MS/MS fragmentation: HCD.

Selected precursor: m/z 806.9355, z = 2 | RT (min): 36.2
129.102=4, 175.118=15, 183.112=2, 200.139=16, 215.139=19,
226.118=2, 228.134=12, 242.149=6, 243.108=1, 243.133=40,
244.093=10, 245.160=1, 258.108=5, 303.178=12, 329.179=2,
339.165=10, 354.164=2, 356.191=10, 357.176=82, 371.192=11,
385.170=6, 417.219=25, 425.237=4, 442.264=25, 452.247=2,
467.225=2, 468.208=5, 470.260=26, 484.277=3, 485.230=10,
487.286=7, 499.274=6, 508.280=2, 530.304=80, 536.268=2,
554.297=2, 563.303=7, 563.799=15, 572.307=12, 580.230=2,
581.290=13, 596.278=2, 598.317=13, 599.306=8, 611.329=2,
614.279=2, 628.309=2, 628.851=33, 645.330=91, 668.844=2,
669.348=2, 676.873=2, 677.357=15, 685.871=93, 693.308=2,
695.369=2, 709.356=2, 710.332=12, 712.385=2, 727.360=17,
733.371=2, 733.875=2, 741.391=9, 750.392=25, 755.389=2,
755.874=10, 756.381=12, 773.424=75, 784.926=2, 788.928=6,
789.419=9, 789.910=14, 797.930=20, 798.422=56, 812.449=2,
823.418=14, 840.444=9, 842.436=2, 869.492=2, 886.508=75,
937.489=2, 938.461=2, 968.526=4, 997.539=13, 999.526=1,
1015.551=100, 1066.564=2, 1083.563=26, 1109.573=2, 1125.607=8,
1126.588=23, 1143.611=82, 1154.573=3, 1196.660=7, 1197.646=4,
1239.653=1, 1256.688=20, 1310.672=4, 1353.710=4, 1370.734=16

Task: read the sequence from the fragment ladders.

Taking the precursor at m/z 806.9355 with its charge of 2+, we get a neutral mass of 1611.856 Da.

Beginning at water plus a proton (19.018), read the y ions from the C-terminus:
y1 175.118: +156.100 = R
y2 303.178: +128.060 = Q
y3 417.219: +114.041 = N
y4 530.304: +113.085 = L/I
y5 645.330: +115.026 = D
y6 773.424: +128.094 = K
y7 886.508: +113.084 = L/I
y8 1015.551: +129.043 = E
y9 1143.611: +128.060 = Q
y10 1256.688: +113.077 = L/I
y11 1370.734: +114.046 = N
Mass difference, last y ion to MH+: 242.13 = a gap consistent with E + L/I, or K + N

Reading from the N-terminal end, the b series starts at a proton (1.007):
b2 243.133: +242.126 = a gap consistent with E + L/I, or K + N
b3 357.176: +114.043 = N
b4 470.260: +113.084 = L/I
b5 598.317: +128.057 = Q
b6 727.360: +129.043 = E
b7 840.444: +113.084 = L/I
b9 1083.563: +243.119 = a gap consistent with D + K, or G + W, or R + S
b10 1196.660: +113.097 = L/I
Difference between MH+ less water and the last b ion: 398.19 = a gap of unknown composition

These singly charged ions give only part of the sequence: <gap 242.126>NLQELKDLNQR. I and L are not distinguished.

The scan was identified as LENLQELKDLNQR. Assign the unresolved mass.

LE weighs 242.127, for the gap of 242.126.
Its calculated mass is 1611.858 Da, and the precursor gives 1611.856.

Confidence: 99%
Identified fragments: 175.118 -> y1, 200.139 -> int. NL-CO, 215.139 -> a2, 228.134 -> int. NL, 242.149 -> int. LQ, 243.108 -> int. NQ, 243.133 -> b2, 244.093 -> int. EN, 258.108 -> int. QE, 303.178 -> y2, 329.179 -> a3, 339.165 -> b3-H2O, 356.191 -> int. NLQ, 357.176 -> b3, 371.192 -> int. LQE, 417.219 -> y3, 442.264 -> a4, 452.247 -> b4-H2O, 470.260 -> b4, 484.277 -> int. LQEL, 485.230 -> int. ENLQ, 499.274 -> y8-H2O^2+, 508.280 -> y8^2+, 530.304 -> y4, 563.303 -> y9-H2O^2+, 563.799 -> y9-NH3^2+, 572.307 -> y9^2+, 581.290 -> b5-NH3, 598.317 -> b5, 628.309 -> y5-NH3, 628.851 -> y10^2+, 645.330 -> y5, 676.873 -> y11-H2O^2+, 677.357 -> y11-NH3^2+, 685.871 -> y11^2+, 709.356 -> b6-H2O, 710.332 -> b6-NH3, 727.360 -> b6, 741.391 -> y12-H2O^2+, 750.392 -> y12^2+, 773.424 -> y6, 797.930 -> precursor-H2O^2+, 798.422 -> precursor-NH3^2+, 812.449 -> a7, 823.418 -> b7-NH3, 840.444 -> b7, 886.508 -> y7, 997.539 -> y8-H2O, 1015.551 -> y8, 1083.563 -> b9, 1125.607 -> y9-H2O, 1126.588 -> y9-NH3, 1143.611 -> y9, 1196.660 -> b10, 1256.688 -> y10, 1353.710 -> y11-NH3, 1370.734 -> y11